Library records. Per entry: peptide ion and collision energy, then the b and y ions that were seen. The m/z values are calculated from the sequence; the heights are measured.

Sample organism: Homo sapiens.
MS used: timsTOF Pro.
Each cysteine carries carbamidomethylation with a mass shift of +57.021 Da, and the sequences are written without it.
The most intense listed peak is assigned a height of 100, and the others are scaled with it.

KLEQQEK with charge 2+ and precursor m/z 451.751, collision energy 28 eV
276.155 36 y2
371.229 41 b3
404.214 47 y3
532.273 42 y4
661.315 100 y5
756.389 40 b6
774.399 22 y6

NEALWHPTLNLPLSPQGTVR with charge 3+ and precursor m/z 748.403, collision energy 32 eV
315.130 5 b3
329.188 57 y6²⁺
428.214 43 b4
432.257 67 y4
477.772 69 y9²⁺
560.315 61 y5
588.793 55 b10²⁺
614.293 43 b5
645.336 62 b11²⁺
657.368 50 y6
693.862 5 b12²⁺
744.400 100 y7
746.928 68 y14²⁺
751.352 44 b6
793.920 42 b14²⁺
848.405 43 b7
857.484 47 y8
954.537 39 y9
965.039 44 y17²⁺
1000.557 62 y18²⁺
1062.537 34 b9
1176.580 34 b10
1181.664 34 y11
1289.664 37 b11
1395.795 23 y13
1492.848 54 y14

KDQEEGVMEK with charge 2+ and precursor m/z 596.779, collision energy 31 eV
407.196 100 y3
630.273 54 b5
687.294 67 b6
692.328 49 y6
786.363 46 b7
917.403 49 b8
949.430 17 y8
1046.446 43 b9
1064.456 41 y9

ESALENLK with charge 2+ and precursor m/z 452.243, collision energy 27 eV
401.203 31 b4
503.282 45 y4
616.366 100 y5
644.289 62 b6
687.404 39 y6
774.436 23 y7

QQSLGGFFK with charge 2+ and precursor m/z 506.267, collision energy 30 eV
294.181 48 y2
441.250 38 y3
498.271 52 y4
555.293 81 y5
571.283 46 b6
668.377 100 y6
755.409 42 y7

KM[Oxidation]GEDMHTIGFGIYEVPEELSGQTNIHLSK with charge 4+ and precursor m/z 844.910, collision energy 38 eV
347.229 53 y3
499.275 14 y9²⁺
542.791 100 y10²⁺
711.415 31 y6
717.331 84 b13²⁺
728.376 50 y13²⁺
776.902 68 y14²⁺
812.462 43 y7
863.384 56 b15²⁺
912.918 58 b16²⁺
946.376 32 b8
1059.460 25 b9
1084.575 58 y10
1159.587 46 y21²⁺
1433.655 32 b13

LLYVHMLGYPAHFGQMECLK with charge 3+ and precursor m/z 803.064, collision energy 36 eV
390.239 87 b3
433.199 77 y7²⁺
489.307 48 b4
549.270 36 y4
575.263 100 y9²⁺
594.318 35 b10²⁺
626.366 86 b5
659.308 92 y11²⁺
680.311 49 y5
698.366 74 b12²⁺
740.839 30 y12²⁺
757.407 26 b6
769.350 87 y13²⁺
808.369 47 y6
825.892 67 y14²⁺
865.391 55 y7
870.491 62 b7
891.412 64 y15²⁺
927.512 39 b8
929.960 17 b16²⁺
959.942 96 y16²⁺
1009.476 61 y17²⁺
1012.459 50 y8
1090.575 43 b9
1091.008 69 y18²⁺
1131.039 62 b19²⁺
1147.550 74 y19²⁺
1187.628 29 b10
1220.555 25 y10
1258.665 17 b11

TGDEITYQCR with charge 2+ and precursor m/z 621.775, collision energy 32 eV
274.103 25 b3
335.150 9 y2
403.146 29 b4
463.208 21 y3
516.230 20 b5
617.278 17 b6
626.271 34 y4
727.319 100 y5
780.341 3 b7
840.403 46 y6
908.400 7 b8
969.446 19 y7
1068.430 5 b9
1084.473 6 y8
1141.494 7 y9

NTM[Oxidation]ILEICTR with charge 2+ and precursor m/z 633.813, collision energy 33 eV
216.098 43 b2
276.167 17 y2
363.133 66 b3
436.197 23 y3
476.217 38 b4
549.281 78 y4
589.301 8 b5
678.324 17 y5
791.408 100 y6
831.428 41 b7
904.492 78 y7
1051.527 30 y8